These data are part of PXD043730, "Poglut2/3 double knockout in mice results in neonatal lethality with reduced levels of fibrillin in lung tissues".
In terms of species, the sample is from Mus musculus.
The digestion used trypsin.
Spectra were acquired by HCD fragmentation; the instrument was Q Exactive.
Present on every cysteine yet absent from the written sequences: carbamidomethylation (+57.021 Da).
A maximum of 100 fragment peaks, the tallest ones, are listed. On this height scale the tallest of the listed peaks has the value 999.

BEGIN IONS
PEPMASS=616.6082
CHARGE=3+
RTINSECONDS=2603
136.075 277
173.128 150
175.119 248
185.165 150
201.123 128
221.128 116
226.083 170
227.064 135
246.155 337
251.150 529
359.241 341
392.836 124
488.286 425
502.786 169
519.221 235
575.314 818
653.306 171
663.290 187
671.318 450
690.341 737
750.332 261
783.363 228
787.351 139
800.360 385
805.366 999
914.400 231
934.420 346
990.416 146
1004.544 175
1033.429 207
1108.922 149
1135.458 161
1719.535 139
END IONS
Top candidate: LHTFGDENEDDSELAR
Confidence: high, 99%
Mods: none; Monoisotopic mass: 1846.7969 Da; Matched intensity: 65%; Bonds covered: 11 of 15; Protein: Netrin-1 (Ntn1, O09118); Position in protein: 254-269; Protein's organism: Mus musculus; Residues whose order the peaks leave open: L1-H2, T3-D6
Explained peaks: 175.119 is y1; 246.155 is y2; 359.241 is y3; 488.286 is y4; 575.314 is y5; 690.341 is y6; 805.366 is y7; 934.420 is y8; 251.150 is b2; 671.318 is b6; 800.360 is b7; 914.400 is b8; 787.351 is y7-H2O; 653.306 is b6-H2O